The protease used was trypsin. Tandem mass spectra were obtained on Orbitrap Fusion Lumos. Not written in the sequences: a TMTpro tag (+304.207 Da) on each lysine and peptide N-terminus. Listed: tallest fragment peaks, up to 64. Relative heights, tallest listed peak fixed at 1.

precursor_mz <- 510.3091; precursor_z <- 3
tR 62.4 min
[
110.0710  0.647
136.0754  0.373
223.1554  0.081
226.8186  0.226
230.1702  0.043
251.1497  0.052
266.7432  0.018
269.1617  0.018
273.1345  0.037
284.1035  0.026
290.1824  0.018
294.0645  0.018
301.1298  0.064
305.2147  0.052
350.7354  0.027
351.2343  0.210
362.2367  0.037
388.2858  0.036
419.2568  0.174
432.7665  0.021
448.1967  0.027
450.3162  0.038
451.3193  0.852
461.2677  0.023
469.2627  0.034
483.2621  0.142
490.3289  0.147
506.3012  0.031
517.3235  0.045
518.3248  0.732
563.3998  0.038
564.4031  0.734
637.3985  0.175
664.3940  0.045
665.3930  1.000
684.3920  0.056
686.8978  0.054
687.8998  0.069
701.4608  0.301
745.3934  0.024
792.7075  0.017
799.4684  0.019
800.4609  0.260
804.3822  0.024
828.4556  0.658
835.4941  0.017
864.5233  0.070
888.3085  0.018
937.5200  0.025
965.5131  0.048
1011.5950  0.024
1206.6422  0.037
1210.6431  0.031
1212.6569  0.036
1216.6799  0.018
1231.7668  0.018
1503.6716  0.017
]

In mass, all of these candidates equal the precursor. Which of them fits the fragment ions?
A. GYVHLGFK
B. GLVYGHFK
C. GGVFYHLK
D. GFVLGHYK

Answer: C
The b and y ion matches total 2 for A, 2 for B, 15 for C and 2 for D.

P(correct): 99%
Fragment matches:
665.3930: b4
451.3193: y1
564.4031: y2
518.3248: b3
828.4556: b5
110.0710: Imm-H
136.0754: Imm-Y
701.4608: y3
800.4609: a5
351.2343: y3^2+
637.3985: a4
419.2568: b2
490.3289: a3
483.2621: b6^2+
223.1554: int HL-28
864.5233: y4
301.1298: int YH
305.2147: intact tag
251.1497: int HL
965.5131: b6
362.2367: b1
273.1345: int YH-28
506.3012: y5^2+
448.1967: int FYH
937.5200: a6
1011.5950: y5
432.7665: y4^2+